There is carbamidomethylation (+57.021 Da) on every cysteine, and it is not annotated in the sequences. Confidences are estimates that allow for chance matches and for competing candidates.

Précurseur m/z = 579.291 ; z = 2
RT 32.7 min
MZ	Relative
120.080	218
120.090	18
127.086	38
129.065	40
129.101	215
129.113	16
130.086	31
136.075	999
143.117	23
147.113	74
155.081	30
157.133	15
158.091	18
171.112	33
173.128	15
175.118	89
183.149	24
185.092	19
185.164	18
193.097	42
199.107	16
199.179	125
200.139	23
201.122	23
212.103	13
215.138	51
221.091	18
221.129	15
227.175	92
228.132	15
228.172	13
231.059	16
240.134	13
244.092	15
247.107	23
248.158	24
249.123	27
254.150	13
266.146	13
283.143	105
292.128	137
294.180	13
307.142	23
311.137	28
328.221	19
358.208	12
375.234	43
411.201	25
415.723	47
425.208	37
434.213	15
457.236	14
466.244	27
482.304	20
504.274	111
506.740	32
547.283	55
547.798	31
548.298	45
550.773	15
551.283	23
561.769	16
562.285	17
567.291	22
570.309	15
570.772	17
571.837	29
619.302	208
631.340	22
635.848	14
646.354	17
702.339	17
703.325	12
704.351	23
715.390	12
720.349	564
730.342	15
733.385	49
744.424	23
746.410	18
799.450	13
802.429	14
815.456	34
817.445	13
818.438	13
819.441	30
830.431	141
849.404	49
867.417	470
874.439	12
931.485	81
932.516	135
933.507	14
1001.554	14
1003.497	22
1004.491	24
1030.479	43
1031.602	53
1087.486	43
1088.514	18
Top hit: GPGELHFLCK - firm, 99%
Modifications: only the fixed ones; Explained intensity: 23%; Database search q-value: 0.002; Taxon: Caenorhabditis elegans; Measured neutral mass: 1156.567 Da
Fragment ions: 120.080 = imm F | 127.086 = a2 | 129.101 = y1-18 | 130.086 = y1-17 | 147.113 = y1 | 155.081 = b2 | 212.103 = b3 | 307.142 = y2 | 550.773 = y9^2+ | 567.291 = y4 | 570.772 = precursor-17^2+ | 704.351 = y5 | 720.349 = b7-18 | 817.445 = y6 | 1003.497 = y8

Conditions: Sample source (organism): Caenorhabditis elegans. Sample details: material: embryos; treatment: heat stress (26 °C); extract: GFP-Trap immunoprecipitation. Protease for the digest: trypsin. The instrument in this experiment was Orbitrap Exploris 480; ions were fragmented by HCD.